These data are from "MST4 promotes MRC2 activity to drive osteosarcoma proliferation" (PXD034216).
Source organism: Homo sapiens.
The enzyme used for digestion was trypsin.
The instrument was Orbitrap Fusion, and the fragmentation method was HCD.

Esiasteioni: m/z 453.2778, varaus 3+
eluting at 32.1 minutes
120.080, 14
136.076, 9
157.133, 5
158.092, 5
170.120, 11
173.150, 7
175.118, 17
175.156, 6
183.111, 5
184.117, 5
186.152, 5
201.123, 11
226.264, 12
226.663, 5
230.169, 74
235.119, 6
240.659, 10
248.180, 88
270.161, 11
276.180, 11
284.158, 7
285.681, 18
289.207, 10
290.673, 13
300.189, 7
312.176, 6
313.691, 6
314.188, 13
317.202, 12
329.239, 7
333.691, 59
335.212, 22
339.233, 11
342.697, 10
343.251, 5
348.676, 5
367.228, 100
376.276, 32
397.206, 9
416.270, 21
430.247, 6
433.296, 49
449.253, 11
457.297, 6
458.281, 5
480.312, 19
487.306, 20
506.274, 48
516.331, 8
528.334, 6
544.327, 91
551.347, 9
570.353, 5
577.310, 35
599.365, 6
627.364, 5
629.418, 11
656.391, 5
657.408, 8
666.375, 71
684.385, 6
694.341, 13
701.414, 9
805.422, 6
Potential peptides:
  (tmt)-SVAGIGQT(-h2o)GK(tmt) 90%
Formula: C54[13C]8H106N14[15N]2O17
Calculated monoisotopic mass: 1356.8131 Da
Error: -1.1 ppm
Share of listed intensity explained: 34%
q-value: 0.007
Source protein: Scavenger receptor class B member 1 (SCARB1, Q8WTV0)
Protein positions: 396-405
Species: Homo sapiens
Precursor neutral mass: 1356.812 Da
Order taken from the database: G6-Q7
Fragment ions:
  230.17 tag ion
  289.21 a(1)
  313.69 y(4)-H2O(2+)
  314.19 y(4)-NH3(2+)
  317.20 b(1)
  342.70 y(5)-NH3(2+)
  376.28 y(1)
  416.27 b(2)
  433.30 y(2)
  487.31 b(3)
  516.33 y(3)
  544.33 b(4)
  627.36 y(4)-NH3
  629.42 a(5)
  657.41 b(5)
  684.39 y(5)-NH3
  701.41 y(5)